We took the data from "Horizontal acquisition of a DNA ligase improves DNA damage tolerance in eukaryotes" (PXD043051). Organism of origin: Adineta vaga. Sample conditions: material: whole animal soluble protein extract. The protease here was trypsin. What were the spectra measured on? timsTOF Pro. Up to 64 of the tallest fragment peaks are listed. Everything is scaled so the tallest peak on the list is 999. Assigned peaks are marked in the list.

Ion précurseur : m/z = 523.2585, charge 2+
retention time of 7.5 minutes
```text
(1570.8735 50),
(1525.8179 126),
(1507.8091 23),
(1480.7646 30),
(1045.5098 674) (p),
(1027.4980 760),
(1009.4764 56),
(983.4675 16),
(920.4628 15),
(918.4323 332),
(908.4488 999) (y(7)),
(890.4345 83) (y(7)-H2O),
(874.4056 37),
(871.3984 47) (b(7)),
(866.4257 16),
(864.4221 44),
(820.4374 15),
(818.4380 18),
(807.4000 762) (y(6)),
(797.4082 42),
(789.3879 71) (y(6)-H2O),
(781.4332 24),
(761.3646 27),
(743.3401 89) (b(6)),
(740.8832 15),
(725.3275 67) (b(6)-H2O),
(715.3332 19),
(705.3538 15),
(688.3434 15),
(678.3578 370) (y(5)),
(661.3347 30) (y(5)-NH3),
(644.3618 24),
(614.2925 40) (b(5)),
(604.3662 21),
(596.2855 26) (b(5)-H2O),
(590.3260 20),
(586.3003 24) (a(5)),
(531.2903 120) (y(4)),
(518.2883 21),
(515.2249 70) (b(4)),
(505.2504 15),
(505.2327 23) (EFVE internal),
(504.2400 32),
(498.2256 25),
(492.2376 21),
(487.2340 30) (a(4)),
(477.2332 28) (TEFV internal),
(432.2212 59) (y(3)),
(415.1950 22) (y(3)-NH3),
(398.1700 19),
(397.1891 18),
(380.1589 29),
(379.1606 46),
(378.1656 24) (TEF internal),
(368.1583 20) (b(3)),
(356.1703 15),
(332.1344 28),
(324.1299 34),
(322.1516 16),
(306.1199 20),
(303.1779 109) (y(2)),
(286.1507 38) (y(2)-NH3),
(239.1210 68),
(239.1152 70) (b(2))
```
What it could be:
1) HTEFVEQR (confidence 99%)
Modifications: none
Monoisotopic mass: 1044.4989 Da
Precursor neutral mass: 1044.502 Da